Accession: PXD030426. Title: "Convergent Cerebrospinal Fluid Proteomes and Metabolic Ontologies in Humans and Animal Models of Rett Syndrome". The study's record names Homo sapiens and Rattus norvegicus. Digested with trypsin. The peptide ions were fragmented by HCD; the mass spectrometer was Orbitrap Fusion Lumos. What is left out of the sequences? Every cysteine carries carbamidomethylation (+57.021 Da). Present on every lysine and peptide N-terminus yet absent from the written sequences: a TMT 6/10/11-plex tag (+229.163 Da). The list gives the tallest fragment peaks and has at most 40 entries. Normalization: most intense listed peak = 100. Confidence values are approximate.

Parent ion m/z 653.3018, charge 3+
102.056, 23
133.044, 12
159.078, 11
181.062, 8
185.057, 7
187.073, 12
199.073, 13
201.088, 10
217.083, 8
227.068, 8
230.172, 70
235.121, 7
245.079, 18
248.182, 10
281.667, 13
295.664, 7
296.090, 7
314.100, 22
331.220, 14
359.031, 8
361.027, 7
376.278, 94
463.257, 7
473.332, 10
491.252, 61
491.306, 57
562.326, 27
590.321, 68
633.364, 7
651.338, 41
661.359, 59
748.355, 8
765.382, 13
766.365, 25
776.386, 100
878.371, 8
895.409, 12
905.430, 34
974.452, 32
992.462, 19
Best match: TCVADESAEN(deam)CDK
Match confidence: probable
Could also be: n/a
Mods: deamidation on N10
Calculated mass: 1956.8811 Da
Share of listed intensity explained: 87%
From protein: Albumin (ALB, P02768)
Location: 76-88
Protein's organism: Homo sapiens
Peaks accounted for:
102.056, 23 = E immonium
133.044, 12 = C(cam) immonium
159.078, 11 = internal SA
181.062, 8 = n/a
185.057, 7 = n/a
187.073, 12 = internal AD
199.073, 13 = internal ES-18
201.088, 10 = internal AE
217.083, 8 = internal ES
227.068, 8 = internal DE-18
230.172, 70 = cleaved tag
235.121, 7 = n/a
245.079, 18 = internal DE
248.182, 10 = n/a
281.667, 13 = n/a
295.664, 7 = n/a
296.090, 7 = n/a
314.100, 22 = n/a
331.220, 14 = b1
359.031, 8 = n/a
361.027, 7 = n/a
376.278, 94 = y1
463.257, 7 = a2
473.332, 10 = n/a
491.252, 61 = b2
491.306, 57 = y2
562.326, 27 = a3
590.321, 68 = b3
633.364, 7 = a4
651.338, 41 = y3
661.359, 59 = b4
748.355, 8 = y4-18
765.382, 13 = n/a
766.365, 25 = y4
776.386, 100 = b5
878.371, 8 = n/a
895.409, 12 = y5
905.430, 34 = b6
974.452, 32 = b7-18
992.462, 19 = b7